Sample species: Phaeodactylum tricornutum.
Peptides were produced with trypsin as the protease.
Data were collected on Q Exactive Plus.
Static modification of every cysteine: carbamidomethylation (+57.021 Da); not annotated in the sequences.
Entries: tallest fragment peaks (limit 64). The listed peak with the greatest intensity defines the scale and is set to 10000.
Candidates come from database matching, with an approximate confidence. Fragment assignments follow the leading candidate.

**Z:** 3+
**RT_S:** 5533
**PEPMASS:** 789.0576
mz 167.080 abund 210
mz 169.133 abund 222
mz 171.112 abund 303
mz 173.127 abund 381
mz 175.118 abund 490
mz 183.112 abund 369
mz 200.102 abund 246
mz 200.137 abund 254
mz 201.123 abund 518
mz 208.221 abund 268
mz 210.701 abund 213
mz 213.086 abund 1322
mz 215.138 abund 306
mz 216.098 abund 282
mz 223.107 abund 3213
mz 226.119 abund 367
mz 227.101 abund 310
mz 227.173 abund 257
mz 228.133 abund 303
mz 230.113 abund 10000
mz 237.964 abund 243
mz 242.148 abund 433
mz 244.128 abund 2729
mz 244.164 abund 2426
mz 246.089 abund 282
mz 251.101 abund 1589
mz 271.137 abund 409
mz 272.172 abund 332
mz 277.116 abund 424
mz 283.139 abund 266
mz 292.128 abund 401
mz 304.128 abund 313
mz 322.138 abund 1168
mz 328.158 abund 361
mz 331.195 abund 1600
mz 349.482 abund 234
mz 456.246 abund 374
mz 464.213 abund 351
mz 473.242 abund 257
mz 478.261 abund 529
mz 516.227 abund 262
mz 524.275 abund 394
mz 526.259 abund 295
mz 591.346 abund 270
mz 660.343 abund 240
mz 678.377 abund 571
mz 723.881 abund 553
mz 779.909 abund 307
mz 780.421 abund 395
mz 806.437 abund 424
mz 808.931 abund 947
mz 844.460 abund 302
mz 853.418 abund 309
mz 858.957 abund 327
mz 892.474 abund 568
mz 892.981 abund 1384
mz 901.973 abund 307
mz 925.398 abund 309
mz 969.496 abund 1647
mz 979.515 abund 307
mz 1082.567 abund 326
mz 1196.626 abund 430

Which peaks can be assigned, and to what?
m/z 200.10: internal-AAG
m/z 223.11: a2
m/z 244.16: y2
m/z 251.10: b2
m/z 271.14: internal-AAAG
m/z 304.13: b3-H2O
m/z 322.14: b3
m/z 328.16: internal-AAGQ
m/z 331.20: y3
m/z 464.21: b5
m/z 478.26: y4
m/z 591.35: y5
m/z 678.38: y6
m/z 806.44: y7
m/z 925.40: b9
m/z 969.50: y8
m/z 1196.63: y10

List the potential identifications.
SYAAAGQFELMNLYQSLFSPK, 0.99